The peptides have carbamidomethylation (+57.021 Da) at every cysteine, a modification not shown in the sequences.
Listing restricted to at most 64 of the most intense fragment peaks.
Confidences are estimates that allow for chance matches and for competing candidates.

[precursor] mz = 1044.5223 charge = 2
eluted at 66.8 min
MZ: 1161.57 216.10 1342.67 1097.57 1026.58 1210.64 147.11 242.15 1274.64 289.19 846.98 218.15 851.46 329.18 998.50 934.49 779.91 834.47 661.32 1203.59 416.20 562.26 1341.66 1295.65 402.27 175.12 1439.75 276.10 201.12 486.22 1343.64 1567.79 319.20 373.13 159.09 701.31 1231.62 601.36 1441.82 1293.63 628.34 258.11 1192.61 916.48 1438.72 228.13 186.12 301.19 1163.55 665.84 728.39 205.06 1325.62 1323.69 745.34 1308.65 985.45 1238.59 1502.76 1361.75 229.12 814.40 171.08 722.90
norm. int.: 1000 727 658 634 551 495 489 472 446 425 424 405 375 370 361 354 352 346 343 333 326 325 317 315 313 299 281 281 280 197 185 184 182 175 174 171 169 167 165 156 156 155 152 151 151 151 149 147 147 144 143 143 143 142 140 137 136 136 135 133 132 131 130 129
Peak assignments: 147.11 y(1) | 218.15 y(2) | 289.19 y(3) | 402.27 y(4) | 601.36 y(6) | 851.46 y(8) | 998.50 y(9) | 1161.57 y(10) | 1274.64 y(11) | 1502.76 y(13) | 216.10 b(3) | 329.18 b(4) | 701.31 b(7) | 814.40 b(8) | 201.12 y(2)-NH3 | 934.49 y(9)-CH4SO | 1097.57 y(10)-CH4SO | 1210.64 y(11)-CH4SO | 1567.79 y(14)-CH4SO | 301.19 a(4) | 242.15 int(GAL) | 373.13 int(QED) | 486.22 int(LQED)
Peptide: SGALQEDLLYM(ox)SYAQIAAK, probability 0.99
Calculated monoisotopic mass: 2087.0245 Da | Cleavages seen: 13 of 18 | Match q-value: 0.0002 | Neutral mass: 2087.030 Da | Residues the ladder does not order: S1-A3, Q5-E6, S12-Y13, A14-Q15

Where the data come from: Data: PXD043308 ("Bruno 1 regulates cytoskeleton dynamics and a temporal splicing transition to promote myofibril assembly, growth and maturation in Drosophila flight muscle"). The material is from Drosophila melanogaster. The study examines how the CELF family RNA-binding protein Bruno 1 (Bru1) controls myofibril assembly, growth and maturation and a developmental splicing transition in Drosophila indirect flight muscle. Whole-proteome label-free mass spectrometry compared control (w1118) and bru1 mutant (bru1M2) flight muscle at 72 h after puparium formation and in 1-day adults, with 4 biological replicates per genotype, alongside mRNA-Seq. Sample details: material: flight muscle. The peptides come from proteins digested with trypsin. MS/MS on Q Exactive HF, fragmentation by HCD.